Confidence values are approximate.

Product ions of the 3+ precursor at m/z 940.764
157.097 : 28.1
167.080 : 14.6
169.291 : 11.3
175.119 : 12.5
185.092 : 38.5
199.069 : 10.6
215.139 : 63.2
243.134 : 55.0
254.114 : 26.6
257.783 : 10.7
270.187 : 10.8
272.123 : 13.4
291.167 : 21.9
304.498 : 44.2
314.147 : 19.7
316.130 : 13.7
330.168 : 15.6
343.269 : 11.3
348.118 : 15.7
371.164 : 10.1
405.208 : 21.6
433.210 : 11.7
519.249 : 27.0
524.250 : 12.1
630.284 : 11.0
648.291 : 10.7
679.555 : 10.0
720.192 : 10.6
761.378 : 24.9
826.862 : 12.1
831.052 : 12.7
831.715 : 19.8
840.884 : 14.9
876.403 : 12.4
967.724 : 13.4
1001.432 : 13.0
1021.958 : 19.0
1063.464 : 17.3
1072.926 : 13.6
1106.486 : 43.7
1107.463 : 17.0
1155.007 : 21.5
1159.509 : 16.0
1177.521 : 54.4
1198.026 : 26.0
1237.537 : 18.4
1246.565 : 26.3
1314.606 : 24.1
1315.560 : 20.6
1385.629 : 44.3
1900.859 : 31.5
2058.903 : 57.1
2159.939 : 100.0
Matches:
* LESPSFTGTGDTEIAHATEDLENNGSK (0.99)
Theoretical neutral mass: 2819.2733 Da
Bonds covered: 15 of 26
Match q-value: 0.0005
Neutral mass: 2819.270 Da
Order not shown by the fragments: L1-E2, P4-F6, G8-T9, G10-I14, T18-E19, G25-K27
Annotated peaks: 2159.939 is y21, 215.139 is a2, 2058.903 is y20, 243.134 is b2, 1177.521 is y11, 1385.629 is y13, 1106.486 is y10, 185.092 is internal SP, 1900.859 is y18, 157.097 is internal SP-CO, 519.249 is y5, 254.114 is internal SPS-H2O, 761.378 is y7, 1314.606 is y12, 291.167 is y3, 405.208 is y4, 1237.537 is y24-NH3++, 1159.509 is y11-H2O, 330.168 is b3, 167.080 is internal SP-H2O, 272.123 is internal SPS, 876.403 is y8, 433.210 is internal PSFT, 630.284 is y6-H2O, 648.291 is y6

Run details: The sample material stems from Homo sapiens. Digestion: trypsin. Instrument: Q Exactive HF. Where isotope peaks gave a fragment's charge, it was converted to its singly charged m/z.